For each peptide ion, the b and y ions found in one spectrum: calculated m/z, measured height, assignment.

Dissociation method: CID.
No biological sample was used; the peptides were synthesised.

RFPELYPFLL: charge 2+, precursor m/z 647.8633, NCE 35
245.186 [5][y2+]  452.240 [3][b7++]  489.307 [31][y4+]  525.774 [7][b8++]
530.272 [4][b4+]  582.316 [100][b9++]  652.370 [1][y5+]  806.420 [38][b6+]
1050.541 [10][b8+]  1163.625 [2][b9+]

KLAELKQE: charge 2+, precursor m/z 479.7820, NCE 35
148.060 [6][y1+]  242.186 [21][b2+]  259.153 [33][y4++]  276.119 [21][y2+]
313.223 [6][b3+]  342.226 [3][b6++]  404.214 [22][y3+]  406.255 [33][b7++]
415.735 [22][y7++]  442.266 [24][b4+]  517.298 [39][y4+]  555.350 [37][b5+]
646.341 [34][y5+]  683.445 [97][b6+]  717.378 [100][y6+]  811.504 [7][b7+]
830.462 [72][y7+]

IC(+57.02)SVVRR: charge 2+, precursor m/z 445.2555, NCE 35
175.119 [100][y1+]  265.182 [4][y4++]  274.122 [42][b2+]  308.698 [37][y5++]
331.220 [22][y2+]  358.200 [14][b6++]  361.154 [15][b3+]  388.713 [96][y6++]
430.288 [77][y3+]  460.222 [15][b4+]  529.357 [19][y4+]  559.291 [8][b5+]
616.389 [59][y5+]  715.392 [82][b6+]  776.420 [10][y6+]

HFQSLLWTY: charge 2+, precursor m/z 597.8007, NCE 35
182.081 [8][y1+]  283.129 [51][y2+]  413.193 [2][b3+]  456.740 [14][b7++]
469.208 [51][y3+]  500.225 [2][b4+]  507.264 [100][b8++]  582.292 [14][y4+]
613.309 [15][b5+]  695.376 [1][y5+]  726.393 [75][b6+]  782.408 [2][y6+]
912.473 [88][b7+]  1013.520 [25][b8+]

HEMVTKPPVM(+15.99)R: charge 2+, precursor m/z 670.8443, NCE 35
267.109 [18][b2+]  398.149 [13][b3+]  497.218 [37][b4+]  518.276 [5][y4+]
537.794 [32][y9++]  598.265 [21][b5+]  602.315 [18][y10++]  615.328 [100][y5+]
726.360 [45][b6+]  743.423 [13][y6+]  844.471 [39][y7+]  943.539 [16][y8+]
1074.580 [37][y9+]  1166.570 [5][b10+]  1203.622 [3][y10+]

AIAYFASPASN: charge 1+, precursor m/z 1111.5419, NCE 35
388.183 [40][y4+]  475.215 [44][y5+]  546.252 [14][y6+]  566.297 [14][b5+]
637.334 [23][b6+]  693.320 [27][y7+]  724.366 [99][b7+]  821.419 [14][b8+]
856.384 [46][y8+]  892.456 [42][b9+]  927.421 [27][y9+]  979.488 [100][b10+]
1040.505 [3][y10+]

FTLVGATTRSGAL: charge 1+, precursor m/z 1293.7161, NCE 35
362.207 [1][b3+]  461.276 [3][b4+]  503.294 [9][y5+]  518.297 [6][b5+]
589.334 [6][b6+]  604.341 [15][y6+]  690.382 [7][b7+]  705.389 [19][y7+]
776.426 [11][y8+]  791.430 [8][b8+]  833.448 [31][y9+]  932.516 [18][y10+]
947.531 [100][b9+]  1034.563 [28][b10+]  1045.600 [39][y11+]  1091.584 [18][b11+]
1146.648 [15][y12+]  1162.621 [82][b12+]

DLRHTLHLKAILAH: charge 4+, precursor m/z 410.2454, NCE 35
156.077 [81][y1+]  218.143 [2][y6+++]  227.114 [29][y2+]  229.118 [2][b2+]
261.643 [23][b4++]  262.663 [29][y5++]  301.524 [10][y8+++]  312.167 [12][b5++]
326.711 [19][y6++]  339.219 [4][y9+++]  340.198 [81][y3+]  368.709 [15][b6++]
372.221 [62][b9+++]  372.901 [62][y10+++]  383.253 [23][y7++]  385.219 [8][b3+]
395.900 [33][b10+++]  418.587 [21][y11+++]  433.595 [10][b11+++]  437.238 [69][b7++]
451.782 [65][y8++]  453.282 [44][y4+]  470.621 [46][y12+++]  493.780 [48][b8++]
494.968 [35][b13+++]  508.324 [29][y9++]  522.278 [17][b4+]  524.319 [100][y5+]
557.828 [56][b9++]  558.848 [33][y10++]  593.346 [10][b10++]  623.326 [4][b5+]
627.378 [2][y11++]  649.888 [8][b11++]  652.414 [6][y6+]  706.430 [2][b12++]
736.410 [12][b6+]  765.498 [2][y7+]  873.469 [2][b7+]  986.553 [2][b8+]

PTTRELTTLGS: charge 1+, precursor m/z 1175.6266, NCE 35
377.203 [1][y4+]  456.257 [12][b4+]  478.251 [2][y5+]  585.299 [23][b5+]
591.335 [3][y6+]  698.383 [10][b6+]  720.377 [4][y7+]  799.431 [7][b7+]
876.479 [10][y8+]  900.479 [11][b8+]  977.526 [22][y9+]  1013.563 [31][b9+]
1070.584 [100][b10+]  1078.574 [11][y10+]

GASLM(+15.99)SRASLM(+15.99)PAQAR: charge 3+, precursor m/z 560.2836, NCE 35
216.098 [2][b3+]  246.156 [2][y2+]  271.656 [11][y5++]  329.182 [2][b4+]
345.174 [12][y6++]  360.179 [2][b7++]  374.215 [3][y3+]  395.697 [1][b8++]
401.716 [6][y7++]  439.213 [3][b9++]  445.252 [7][y4+]  476.217 [4][b5+]
480.750 [7][y9++]  495.755 [10][b10++]  542.305 [100][y5+]  569.273 [13][b11++]
602.317 [28][y11++]  617.800 [1][b12++]  653.318 [4][b13++]  675.834 [58][y12++]
689.340 [21][y6+]  717.347 [8][b14++]  719.350 [7][b7+]  732.377 [19][y13++]
752.866 [2][b15++]  775.893 [36][y14++]  790.388 [7][b8+]  802.424 [3][y7+]
877.420 [5][b9+]  889.456 [1][y8+]  990.504 [6][b10+]  1137.539 [3][b11+]

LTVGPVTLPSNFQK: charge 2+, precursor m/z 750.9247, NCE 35
275.171 [1][y2+]  371.229 [6][b4+]  422.240 [3][y3+]  468.282 [4][b5+]
536.283 [1][y4+]  565.814 [19][y10++]  567.350 [13][b6+]  594.325 [21][y11++]
623.315 [3][y5+]  643.859 [61][y12++]  668.398 [5][b7+]  694.383 [7][y13++]
720.367 [100][y6+]  781.482 [9][b8+]  833.452 [29][y7+]  934.499 [36][y8+]
1033.568 [2][y9+]  1079.609 [4][b11+]  1130.620 [38][y10+]  1187.642 [28][y11+]
1226.678 [2][b12+]  1286.710 [4][y12+]  1354.737 [4][b13+]

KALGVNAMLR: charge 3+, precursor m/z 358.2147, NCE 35
144.605 [1][y2++]  157.115 [4][b3++]  175.119 [25][y1+]  185.626 [4][b4++]
200.139 [3][b2+]  210.125 [11][y3++]  235.160 [8][b5++]  245.644 [21][y4++]
288.203 [100][y2+]  292.182 [67][b6++]  302.665 [60][y5++]  313.223 [9][b3+]
327.700 [60][b7++]  352.200 [26][y6++]  370.245 [62][b4+]  380.710 [5][y7++]
393.221 [24][b8++]  419.243 [83][y3+]  437.252 [6][y8++]  449.763 [10][b9++]
469.313 [75][b5+]  472.771 [29][y9++]  490.281 [46][y4+]  583.356 [27][b6+]
604.324 [8][y5+]  654.393 [13][b7+]